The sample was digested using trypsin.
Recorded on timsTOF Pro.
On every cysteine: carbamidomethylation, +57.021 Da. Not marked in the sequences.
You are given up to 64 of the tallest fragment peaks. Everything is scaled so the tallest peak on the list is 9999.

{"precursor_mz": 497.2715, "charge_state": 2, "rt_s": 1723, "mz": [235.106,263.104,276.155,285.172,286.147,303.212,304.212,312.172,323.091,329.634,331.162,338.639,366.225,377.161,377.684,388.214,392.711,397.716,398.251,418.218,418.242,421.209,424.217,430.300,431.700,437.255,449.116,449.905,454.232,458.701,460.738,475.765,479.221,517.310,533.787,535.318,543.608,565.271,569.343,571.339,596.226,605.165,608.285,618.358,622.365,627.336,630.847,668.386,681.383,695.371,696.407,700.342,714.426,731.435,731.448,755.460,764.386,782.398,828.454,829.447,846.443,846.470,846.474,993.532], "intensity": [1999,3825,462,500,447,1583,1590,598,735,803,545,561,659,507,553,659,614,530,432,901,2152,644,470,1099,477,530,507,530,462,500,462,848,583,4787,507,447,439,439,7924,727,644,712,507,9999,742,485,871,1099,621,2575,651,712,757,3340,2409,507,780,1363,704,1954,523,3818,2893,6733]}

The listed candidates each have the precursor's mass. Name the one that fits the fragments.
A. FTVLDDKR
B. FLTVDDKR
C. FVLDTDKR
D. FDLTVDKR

Candidate D, FDLTVDKR. Matched b and y ions stand at 3 for A, 3 for B, 3 for C and 7 for D.

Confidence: near certain
Fragment matches: 303.21 y(2)+ +KR, 418.24 y(3)+ +D, 517.31 y(4)+ +V, 618.36 y(5)+ +T, 366.23 y(6)++ +L, 846.47 y(7)+ +D, 263.10 b(2)+ +FD, 828.45 y(7)-H2O+, 829.45 y(7)-NH3+, 235.11 a(2)+, 993.53 prec+